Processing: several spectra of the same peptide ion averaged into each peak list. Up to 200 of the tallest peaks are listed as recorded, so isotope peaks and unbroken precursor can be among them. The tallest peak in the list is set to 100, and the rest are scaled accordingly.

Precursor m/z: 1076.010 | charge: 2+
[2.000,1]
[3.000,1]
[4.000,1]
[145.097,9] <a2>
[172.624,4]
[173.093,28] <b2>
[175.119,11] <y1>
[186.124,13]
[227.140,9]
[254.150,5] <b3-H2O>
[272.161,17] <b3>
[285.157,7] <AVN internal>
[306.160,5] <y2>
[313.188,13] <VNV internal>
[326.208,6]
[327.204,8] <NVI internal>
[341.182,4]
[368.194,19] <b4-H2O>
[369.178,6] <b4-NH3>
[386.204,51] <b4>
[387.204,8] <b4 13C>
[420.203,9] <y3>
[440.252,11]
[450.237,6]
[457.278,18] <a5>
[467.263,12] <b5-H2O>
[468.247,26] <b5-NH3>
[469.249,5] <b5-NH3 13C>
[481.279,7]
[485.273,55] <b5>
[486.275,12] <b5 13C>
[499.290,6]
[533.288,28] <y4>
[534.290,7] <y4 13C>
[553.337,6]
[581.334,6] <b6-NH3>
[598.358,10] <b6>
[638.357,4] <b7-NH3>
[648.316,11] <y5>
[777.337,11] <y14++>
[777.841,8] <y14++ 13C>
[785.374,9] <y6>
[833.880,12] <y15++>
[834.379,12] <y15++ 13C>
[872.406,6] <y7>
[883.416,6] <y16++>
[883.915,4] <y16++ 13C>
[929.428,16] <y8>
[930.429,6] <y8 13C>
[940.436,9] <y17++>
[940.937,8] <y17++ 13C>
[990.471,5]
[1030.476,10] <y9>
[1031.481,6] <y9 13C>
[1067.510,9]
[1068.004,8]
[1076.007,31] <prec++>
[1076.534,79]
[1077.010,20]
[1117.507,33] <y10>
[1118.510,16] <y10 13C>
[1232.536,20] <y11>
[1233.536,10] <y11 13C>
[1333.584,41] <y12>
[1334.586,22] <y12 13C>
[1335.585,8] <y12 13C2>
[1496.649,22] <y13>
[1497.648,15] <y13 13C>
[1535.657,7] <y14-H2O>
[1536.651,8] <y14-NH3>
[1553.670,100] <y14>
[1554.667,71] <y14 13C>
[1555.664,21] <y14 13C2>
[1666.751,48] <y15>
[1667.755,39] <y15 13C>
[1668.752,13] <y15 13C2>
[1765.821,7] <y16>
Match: TAVNVIGYTDSTGSHDLNMR, probability 99%
Mods: none | Monoisotopic mass: 2150.0062 Da | Cleavages seen: 18 of 19 | Order not fixed by the main ion series: T1-A2

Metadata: The sample was prepared from Escherichia coli. Fragment ions were generated by HCD.